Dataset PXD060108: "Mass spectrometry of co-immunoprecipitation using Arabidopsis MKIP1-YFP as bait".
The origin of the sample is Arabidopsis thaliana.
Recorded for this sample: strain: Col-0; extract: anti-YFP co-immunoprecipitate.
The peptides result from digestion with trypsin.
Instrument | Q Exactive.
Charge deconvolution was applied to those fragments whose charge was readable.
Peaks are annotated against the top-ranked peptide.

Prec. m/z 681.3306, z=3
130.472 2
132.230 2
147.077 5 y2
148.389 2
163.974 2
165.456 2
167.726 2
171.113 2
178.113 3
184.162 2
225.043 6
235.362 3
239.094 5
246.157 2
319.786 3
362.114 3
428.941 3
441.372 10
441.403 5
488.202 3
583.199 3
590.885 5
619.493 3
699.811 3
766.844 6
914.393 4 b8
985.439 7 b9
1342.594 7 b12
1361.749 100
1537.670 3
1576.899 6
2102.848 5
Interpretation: VDRPADEMAVEEPTEIIGA (60%)
Precursor neutral mass: 2040.970 Da